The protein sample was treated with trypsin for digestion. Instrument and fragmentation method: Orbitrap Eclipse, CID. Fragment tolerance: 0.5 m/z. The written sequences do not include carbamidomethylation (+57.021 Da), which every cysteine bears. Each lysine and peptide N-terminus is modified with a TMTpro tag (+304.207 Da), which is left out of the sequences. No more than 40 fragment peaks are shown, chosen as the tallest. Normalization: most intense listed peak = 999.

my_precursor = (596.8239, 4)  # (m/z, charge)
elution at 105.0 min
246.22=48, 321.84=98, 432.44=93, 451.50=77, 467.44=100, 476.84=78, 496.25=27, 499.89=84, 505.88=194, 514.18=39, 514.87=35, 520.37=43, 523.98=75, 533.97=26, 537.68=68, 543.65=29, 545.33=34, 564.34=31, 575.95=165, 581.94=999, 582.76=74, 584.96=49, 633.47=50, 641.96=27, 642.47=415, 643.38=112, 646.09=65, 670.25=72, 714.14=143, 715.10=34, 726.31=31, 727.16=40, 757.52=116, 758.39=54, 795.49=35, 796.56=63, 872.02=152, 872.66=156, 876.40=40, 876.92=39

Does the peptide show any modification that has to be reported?
No, there is none to report.

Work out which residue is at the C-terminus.
The residue is arginine (R).

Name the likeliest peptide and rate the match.
NTIYHLMLHSLDPLGEAR, probability 0.99

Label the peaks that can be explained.
ion	m/z
y2	246.22
y4	432.44
y5	545.33
y6	642.47
y6²⁺	321.84
y7	757.52
b2	520.37
b3	633.47
b4	796.56
b5²⁺	467.44
b10³⁺	505.88
b12²⁺	872.02
b12³⁺	581.94
y6 iso1	643.38
y7 iso1	758.39

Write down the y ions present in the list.
y2, y4, y5, y6 and y7.

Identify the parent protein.
Sodium/potassium/calcium exchanger 1 (Slc24a1, Q91WD8), residues 636 to 653.

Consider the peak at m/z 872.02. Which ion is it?
m/z 872.02 = b12²⁺; the first 12 residues (NTIYHLMLHSLD), charge 2+.

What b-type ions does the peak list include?
b2, b3, b4, b5, b10 and b12.